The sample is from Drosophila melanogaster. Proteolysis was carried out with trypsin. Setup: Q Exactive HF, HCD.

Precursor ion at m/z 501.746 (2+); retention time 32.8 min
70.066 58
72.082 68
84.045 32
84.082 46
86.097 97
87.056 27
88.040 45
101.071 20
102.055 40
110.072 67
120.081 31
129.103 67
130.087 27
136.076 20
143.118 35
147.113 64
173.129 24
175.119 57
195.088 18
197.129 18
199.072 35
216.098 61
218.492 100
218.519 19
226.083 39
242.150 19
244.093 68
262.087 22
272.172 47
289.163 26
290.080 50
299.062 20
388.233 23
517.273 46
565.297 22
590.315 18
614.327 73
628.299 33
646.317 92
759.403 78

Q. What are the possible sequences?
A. NEIEEVNR (firm, 99%)

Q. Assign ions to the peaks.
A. 72.082 imm(V); 84.045 imm(E-H2O); 86.097 imm(L/I); 87.056 a_1; 102.055 imm(E); 175.119 y_1; 216.098 a_2; 226.083 b_2-H2O; 244.093 b_2; 289.163 y_2; 388.233 y_3; 517.273 y_4; 628.299 y_5-H2O; 646.317 y_5; 759.403 y_6

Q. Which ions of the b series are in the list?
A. b2.

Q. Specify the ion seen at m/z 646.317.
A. Assignment for m/z 646.317: y_5, i.e. the last 5 residues (EEVNR), charge 1+.

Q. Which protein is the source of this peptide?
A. Hulk, isoform F (hlk, E1JGY6), residues 1639 to 1646.